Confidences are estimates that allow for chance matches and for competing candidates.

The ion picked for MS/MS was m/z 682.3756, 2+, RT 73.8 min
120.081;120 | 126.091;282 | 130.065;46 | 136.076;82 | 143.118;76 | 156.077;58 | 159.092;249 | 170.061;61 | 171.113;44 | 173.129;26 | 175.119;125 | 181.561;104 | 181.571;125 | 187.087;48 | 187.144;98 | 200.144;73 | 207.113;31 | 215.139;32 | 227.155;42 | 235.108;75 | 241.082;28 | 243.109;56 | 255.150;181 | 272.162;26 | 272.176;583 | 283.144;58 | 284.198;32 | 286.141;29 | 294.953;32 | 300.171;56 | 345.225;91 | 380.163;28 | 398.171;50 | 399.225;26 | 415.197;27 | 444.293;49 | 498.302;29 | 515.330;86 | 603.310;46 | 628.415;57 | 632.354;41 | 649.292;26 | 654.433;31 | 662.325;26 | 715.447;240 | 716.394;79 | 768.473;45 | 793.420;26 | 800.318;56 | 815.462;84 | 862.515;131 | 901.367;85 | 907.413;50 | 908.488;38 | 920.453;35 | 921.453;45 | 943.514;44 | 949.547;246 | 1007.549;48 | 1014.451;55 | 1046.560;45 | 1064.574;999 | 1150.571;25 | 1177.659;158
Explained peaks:
175.119,y(1)
345.225,y(3)
515.330,y(4)
628.415,y(5)
715.447,y(6)
862.515,y(7)
949.547,y(8)
1064.574,y(9)
1177.659,y(10)
300.171,b(2)
415.197,b(3)
649.292,b(5)
498.302,y(4)-NH3
1046.560,y(9)-H2O
272.176,a(2)
171.113,internal-GI
207.113,internal-SF-CO
235.108,internal-SF
284.198,internal-IK[Acetyl]
120.081,imm. F
126.091,imm. K(ac)-NH3
143.118,imm. K(ac)
159.092,imm. W
Rank 1: WIDSFSIK[Acetyl]GIR [confident, 99%]
Modified residues: acetylation on K8; Elemental formula: C64H98N16O17; Calculated monoisotopic mass: 1362.7296 Da; Mass error: +5.2 ppm; Share of listed intensity explained: 63%; Cleavages seen: 9 of 10; Neutral mass: 1362.737 Da; Residues whose order the peaks leave open: G9-I10

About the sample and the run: Organism of origin: Saccharomyces cerevisiae. Bead-beating lysis, reduction/alkylation, LysC digestion (or Sulfo-NHS acetylation plus trypsin for Lys variants), C18 stage-tip desalting; C18 nanoLC 95-min gradient, Orbitrap Eclipse data-dependent HCD MS/MS. Sample conditions: material: cells; medium: medium lacking leucine and uracil. Enzyme: trypsin. Spectra were acquired by HCD fragmentation; the instrument was Orbitrap Eclipse.